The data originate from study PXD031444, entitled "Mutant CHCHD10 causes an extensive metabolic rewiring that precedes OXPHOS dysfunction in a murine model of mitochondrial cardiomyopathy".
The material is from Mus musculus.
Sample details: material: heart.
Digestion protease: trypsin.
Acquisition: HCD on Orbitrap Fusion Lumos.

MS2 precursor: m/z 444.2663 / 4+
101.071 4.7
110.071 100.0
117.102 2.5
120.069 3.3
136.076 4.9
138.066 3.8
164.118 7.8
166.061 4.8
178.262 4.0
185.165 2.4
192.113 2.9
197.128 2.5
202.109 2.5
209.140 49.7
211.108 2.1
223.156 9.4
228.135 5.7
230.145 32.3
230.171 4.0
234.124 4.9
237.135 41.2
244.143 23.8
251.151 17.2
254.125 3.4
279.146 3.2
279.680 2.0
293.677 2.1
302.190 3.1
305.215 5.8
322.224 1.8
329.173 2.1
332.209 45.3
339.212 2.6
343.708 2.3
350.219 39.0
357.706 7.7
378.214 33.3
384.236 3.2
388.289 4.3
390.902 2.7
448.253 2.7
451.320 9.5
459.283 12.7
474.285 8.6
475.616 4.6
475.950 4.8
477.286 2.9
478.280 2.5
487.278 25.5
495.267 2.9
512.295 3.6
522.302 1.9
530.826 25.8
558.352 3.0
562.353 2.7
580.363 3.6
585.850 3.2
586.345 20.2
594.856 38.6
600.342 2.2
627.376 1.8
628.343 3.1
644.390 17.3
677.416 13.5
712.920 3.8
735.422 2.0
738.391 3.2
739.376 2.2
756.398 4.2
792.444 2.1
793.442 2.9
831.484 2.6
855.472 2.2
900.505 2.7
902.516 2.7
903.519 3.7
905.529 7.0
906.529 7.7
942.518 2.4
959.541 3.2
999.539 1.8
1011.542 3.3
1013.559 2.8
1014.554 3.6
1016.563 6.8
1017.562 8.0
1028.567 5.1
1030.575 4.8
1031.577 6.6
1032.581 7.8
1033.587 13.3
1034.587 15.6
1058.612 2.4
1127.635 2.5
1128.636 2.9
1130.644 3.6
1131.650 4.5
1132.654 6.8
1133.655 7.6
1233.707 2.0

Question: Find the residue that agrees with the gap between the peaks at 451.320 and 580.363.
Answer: The separation is 129.043, consistent with glutamate (E) at residue mass 129.043.

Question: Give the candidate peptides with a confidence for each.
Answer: HVLHVQLNRPEK[TMTpro]
Confidence in the match: very high
Alternative assignments: none close

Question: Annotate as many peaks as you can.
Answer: 101.071 (Q immonium), 110.071 (H immonium), 209.140 (a2), 223.156 (internal LH-CO), 228.135 (internal VQ), 237.135 (b2), 244.143 (b4^2+), 251.151 (internal LH), 293.677 (b5^2+), 305.215 (whole tag), 322.224 (a3), 332.209 (b3-H2O), 339.212 (y3^2+), 350.219 (b3), 357.706 (b6^2+), 384.236 (internal LNR), 451.320 (y1), 459.283 (a4), 474.285 (y5^2+), 475.616 (y9^3+), 475.950 (y9^3+ 13C), 478.280 (internal LHVQ), 487.278 (b4), 512.295 (internal QLNR), 530.826 (y6^2+), 558.352 (a5), 562.353 (y2-H2O), 580.363 (y2), 585.850 (y7-H2O^2+), 586.345 (b5), 594.856 (y7^2+), 644.390 (y8^2+), 677.416 (y3), 712.920 (y9^2+)

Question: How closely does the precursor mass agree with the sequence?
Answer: The error is +1.5 ppm, given a calculated m/z of 444.2656.